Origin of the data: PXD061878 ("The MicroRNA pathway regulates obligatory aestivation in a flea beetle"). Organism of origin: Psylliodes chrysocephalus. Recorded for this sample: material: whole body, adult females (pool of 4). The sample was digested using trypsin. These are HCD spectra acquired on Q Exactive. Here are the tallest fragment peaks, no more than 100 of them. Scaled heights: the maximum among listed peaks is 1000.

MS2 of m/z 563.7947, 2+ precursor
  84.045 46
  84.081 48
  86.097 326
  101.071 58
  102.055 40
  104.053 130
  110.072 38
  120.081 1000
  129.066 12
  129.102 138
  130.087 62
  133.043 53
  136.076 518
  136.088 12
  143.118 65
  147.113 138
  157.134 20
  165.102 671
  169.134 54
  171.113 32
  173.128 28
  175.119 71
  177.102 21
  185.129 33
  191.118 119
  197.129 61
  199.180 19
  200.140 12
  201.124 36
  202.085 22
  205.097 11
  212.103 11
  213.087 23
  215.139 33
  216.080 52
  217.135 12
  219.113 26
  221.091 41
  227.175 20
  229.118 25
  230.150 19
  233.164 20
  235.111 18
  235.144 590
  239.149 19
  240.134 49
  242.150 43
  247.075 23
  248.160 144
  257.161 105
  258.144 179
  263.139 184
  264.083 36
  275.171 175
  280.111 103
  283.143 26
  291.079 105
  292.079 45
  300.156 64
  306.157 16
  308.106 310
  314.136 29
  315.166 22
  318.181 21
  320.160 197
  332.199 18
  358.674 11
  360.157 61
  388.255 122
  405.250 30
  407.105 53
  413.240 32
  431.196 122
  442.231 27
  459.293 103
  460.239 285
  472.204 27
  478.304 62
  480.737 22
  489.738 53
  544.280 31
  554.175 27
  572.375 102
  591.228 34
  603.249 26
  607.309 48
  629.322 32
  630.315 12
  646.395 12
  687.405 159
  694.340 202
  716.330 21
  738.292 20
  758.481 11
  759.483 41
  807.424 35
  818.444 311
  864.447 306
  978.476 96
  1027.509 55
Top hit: VYGISFPDTK (confidence 99%)
Modified residues: none
Calculated monoisotopic mass: 1125.5706 Da
Error: +3.7 ppm
Share of listed intensity explained: 52%
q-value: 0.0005
Protein: threonine--tRNA ligase (PSYICH_LOCUS6864, A0A9P0CRA3)
Explained peaks:
y1	147.113
y2	248.160
y4	460.239
y5	607.309
y6	694.340
y7	807.424
y8	864.447
y9	1027.509
b2	263.139
b3	320.160
y1-H2O	129.102
y1-NH3	130.087
y2-H2O	230.150
y4-H2O	442.231
a2	235.144
internal-GI-CO	143.118
internal-GI	171.113
internal-IS-CO	173.128
internal-IS	201.124
internal-PD	213.087
internal-YG	221.091
internal-GIS-H2O	240.134
internal-GIS	258.144
internal-PDT	314.136
internal-FPD	360.157
imm. K-NH3	84.081
imm. L/I	86.097
imm. F	120.081
imm. Y	136.076